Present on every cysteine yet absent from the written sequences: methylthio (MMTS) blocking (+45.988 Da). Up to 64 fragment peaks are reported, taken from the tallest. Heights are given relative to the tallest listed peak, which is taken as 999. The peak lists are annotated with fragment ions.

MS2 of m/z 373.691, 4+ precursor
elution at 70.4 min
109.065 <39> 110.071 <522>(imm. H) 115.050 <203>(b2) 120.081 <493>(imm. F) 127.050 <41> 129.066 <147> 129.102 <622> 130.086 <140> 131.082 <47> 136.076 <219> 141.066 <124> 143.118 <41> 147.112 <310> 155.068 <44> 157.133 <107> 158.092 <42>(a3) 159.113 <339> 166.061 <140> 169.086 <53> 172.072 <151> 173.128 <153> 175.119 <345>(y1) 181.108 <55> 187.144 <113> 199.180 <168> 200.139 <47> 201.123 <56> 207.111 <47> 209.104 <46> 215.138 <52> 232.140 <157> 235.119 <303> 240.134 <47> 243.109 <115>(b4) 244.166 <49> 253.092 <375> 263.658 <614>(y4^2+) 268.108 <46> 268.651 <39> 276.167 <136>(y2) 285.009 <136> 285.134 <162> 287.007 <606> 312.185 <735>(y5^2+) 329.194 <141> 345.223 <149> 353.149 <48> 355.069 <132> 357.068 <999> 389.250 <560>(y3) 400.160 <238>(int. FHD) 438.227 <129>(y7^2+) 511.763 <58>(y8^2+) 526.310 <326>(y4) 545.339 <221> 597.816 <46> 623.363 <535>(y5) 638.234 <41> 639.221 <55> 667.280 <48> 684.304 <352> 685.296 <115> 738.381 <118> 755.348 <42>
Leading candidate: GGAGNIFHDPHLTR
Probability correct: 0.99
Share of listed intensity explained: 40% | Protein: Protein PAR32 (PAR32, Q12515) | Protein's organism: Saccharomyces cerevisiae | Residues whose order the peaks leave open: A3-G4, N5-I6, H8-D9

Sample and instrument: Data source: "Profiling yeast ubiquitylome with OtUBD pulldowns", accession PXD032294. Sample from Saccharomyces cerevisiae. Sample details: material: whole cell lysate, affinity pulldown eluate; medium: YPD; time: mid-exponential phase. Digestion of the proteins employed trypsin. What were the spectra measured on? Q Exactive.